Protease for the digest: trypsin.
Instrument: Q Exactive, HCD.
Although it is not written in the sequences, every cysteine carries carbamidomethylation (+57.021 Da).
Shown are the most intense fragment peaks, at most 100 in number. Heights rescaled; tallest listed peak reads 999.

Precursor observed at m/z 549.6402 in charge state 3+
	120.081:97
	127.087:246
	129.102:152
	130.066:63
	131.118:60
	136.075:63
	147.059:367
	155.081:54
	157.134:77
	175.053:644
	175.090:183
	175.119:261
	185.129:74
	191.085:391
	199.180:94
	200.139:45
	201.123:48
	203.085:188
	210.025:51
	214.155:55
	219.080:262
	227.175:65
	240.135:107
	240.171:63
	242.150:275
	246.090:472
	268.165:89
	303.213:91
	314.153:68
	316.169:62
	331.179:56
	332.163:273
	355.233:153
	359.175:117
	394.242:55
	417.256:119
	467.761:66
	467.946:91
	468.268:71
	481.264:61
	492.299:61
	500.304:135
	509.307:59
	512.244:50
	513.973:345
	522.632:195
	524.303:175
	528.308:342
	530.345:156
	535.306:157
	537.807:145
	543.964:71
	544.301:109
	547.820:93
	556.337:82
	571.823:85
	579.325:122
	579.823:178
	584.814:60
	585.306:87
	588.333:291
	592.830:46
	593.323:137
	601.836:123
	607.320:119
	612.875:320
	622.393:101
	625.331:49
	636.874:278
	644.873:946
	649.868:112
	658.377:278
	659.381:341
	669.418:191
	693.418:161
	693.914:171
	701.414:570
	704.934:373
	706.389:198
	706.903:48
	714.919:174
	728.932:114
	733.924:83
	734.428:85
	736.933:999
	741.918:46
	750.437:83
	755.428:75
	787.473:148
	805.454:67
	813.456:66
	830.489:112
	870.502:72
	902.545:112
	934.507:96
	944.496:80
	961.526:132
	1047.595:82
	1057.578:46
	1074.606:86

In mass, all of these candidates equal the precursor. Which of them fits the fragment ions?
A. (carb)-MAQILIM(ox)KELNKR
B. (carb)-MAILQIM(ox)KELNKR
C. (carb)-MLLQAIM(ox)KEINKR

B
Looking at matched b and y ions, we get 15 for A, 18 for B and 13 for C.

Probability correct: 90%
Annotated peaks:
736.933 → y12^2
644.873 → y10^2
175.053 → b1
701.414 → y11^2
246.090 → b2
704.934 → y12-CH4SO^2
147.059 → a1
528.308 → prec-CH4SO^3
659.381 → y5
612.875 → y10-CH4SO^2
588.333 → y9^2
242.150 → LQ internal
175.119 → y1
669.418 → y11-CH4SO^2
579.823 → y9-NH3^2
524.303 → y8^2
530.345 → y4
355.233 → ILQ internal
787.473 → y6
579.325 → y9-H2O^2
417.256 → y3
607.320 → b10-NH3^2
359.175 → b3
544.301 → prec-NH3^3 M+1
934.507 → y7
199.180 → IL-CO internal
467.946 → y11^3
303.213 → y2
1047.595 → y8
157.134 → AI-CO internal
185.129 → AI internal
543.964 → prec-NH3^3
467.761 → y7^2
227.175 → IL internal
492.299 → y8-CH4SO^2
331.179 → a3
214.155 → LQ-CO internal
394.242 → y6^2